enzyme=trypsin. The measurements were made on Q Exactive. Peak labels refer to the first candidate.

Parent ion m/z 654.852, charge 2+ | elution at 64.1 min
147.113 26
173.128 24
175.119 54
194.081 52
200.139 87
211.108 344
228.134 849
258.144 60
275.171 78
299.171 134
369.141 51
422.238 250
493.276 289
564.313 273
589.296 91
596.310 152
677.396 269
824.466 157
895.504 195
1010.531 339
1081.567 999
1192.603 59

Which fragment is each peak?
m/z 1081.57: y10
m/z 228.13: b2
m/z 211.11: b2-17
m/z 1010.53: y9
m/z 493.28: y4
m/z 564.31: y5
m/z 677.40: y6
m/z 422.24: y3
m/z 895.50: y8
m/z 824.47: y7
m/z 596.31: y11-18^2+
m/z 299.17: b3
m/z 200.14: a2
m/z 275.17: y2
m/z 258.14: y2-17
m/z 1192.60: y11-17
m/z 147.11: y1

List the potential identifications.
VQADAFLAAFQK (prob. 0.99)

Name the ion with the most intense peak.
m/z 1081.567: y10, the last 10 residues (ADAFLAAFQK), charge 1+.

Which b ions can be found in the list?
b2 and b3.

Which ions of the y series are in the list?
y1, y2, y3, y4, y5, y6, y7, y8, y9 and y10.

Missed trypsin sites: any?
It has none.